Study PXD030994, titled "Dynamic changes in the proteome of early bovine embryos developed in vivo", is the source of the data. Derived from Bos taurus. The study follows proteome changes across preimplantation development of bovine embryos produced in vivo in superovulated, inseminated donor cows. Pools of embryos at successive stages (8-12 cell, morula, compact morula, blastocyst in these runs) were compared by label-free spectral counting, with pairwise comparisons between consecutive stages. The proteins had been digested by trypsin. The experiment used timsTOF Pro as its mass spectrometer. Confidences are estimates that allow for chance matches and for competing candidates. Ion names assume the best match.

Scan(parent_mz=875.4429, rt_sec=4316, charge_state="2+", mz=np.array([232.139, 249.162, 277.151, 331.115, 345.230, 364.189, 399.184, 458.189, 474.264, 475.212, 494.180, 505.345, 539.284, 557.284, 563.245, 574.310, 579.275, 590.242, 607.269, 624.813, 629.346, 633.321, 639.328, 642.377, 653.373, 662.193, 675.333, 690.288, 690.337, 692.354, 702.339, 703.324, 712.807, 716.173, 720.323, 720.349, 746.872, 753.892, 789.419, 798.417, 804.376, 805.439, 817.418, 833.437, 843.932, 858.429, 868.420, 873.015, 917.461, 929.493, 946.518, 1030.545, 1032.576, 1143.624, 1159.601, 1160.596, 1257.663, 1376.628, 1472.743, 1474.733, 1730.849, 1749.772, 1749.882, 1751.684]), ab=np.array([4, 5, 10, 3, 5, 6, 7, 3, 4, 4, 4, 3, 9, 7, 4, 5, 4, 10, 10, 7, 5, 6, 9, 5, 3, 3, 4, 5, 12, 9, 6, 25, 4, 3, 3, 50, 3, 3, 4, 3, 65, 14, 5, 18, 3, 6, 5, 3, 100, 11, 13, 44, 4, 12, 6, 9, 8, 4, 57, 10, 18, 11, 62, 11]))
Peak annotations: 232.139 (y2); 249.162 (a2); 277.151 (b2); 364.189 (b3); 474.264 (y4); 475.212 (b4-H2O); 579.275 (a5); 590.242 (b5-NH3); 607.269 (b5); 629.346 (y11²⁺); 690.337 (y6); 692.354 (a6); 702.339 (b6-H2O); 703.324 (b6-NH3); 720.349 (b6); 804.376 (y7); 805.439 (a7); 833.437 (b7); 917.461 (y8); 929.493 (b8-NH3); 946.518 (b8); 1030.545 (y9); 1143.624 (y10); 1257.663 (y11); 1749.882 (precursor)
Proposed peptides:
* YISENLIINTDELGR [very high, 99%]
Modified residues: none | Formula: C76H124N20O27 | Monoisotopic mass: 1748.8945 Da | Precursor mass error: -13.3 ppm | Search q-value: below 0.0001 | Precursor neutral mass: 1748.871 Da | Order taken from the database: Y1-I2, T10-D11, E12-L13, G14-R15